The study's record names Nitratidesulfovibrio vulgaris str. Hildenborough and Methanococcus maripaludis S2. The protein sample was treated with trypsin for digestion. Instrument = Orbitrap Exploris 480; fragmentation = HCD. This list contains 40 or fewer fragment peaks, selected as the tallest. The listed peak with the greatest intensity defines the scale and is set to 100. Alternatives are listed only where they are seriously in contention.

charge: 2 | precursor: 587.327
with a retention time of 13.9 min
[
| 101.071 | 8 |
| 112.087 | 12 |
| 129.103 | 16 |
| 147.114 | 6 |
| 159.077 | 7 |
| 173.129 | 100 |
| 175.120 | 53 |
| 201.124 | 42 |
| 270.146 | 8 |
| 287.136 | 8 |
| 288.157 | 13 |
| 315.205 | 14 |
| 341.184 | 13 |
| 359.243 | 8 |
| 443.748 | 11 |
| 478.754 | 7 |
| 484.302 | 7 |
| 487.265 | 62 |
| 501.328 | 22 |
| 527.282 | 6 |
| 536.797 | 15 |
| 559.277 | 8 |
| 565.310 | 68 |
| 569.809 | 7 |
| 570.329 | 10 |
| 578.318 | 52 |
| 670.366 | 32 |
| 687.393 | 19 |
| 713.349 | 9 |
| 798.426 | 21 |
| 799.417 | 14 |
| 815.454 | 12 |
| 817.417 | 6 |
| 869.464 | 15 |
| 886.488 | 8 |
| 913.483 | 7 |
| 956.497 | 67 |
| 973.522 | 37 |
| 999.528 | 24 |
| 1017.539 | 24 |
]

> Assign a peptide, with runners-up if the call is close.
{"TVSAQGELGRR": "near certain, 99%"}

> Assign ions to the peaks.
175.120 [y1], 501.328 [y4], 687.393 [y6], 815.454 [y7], 886.488 [y8], 443.748 [y8++], 973.522 [y9], 487.265 [y9++], 536.797 [y10++], 201.124 [b2], 288.157 [b3], 999.528 [b10], 484.302 [y4-NH3], 670.366 [y6-NH3], 798.426 [y7-NH3], 869.464 [y8-NH3], 956.497 [y9-NH3], 478.754 [y9-NH3++], 270.146 [b3-H2O], 341.184 [b4-H2O], 173.129 [a2], 578.318 [prec-H2O++], 159.077 [SA internal], 287.136 [SAQ internal], 101.071 [Imm-Q], 112.087 [Imm-R-NH3]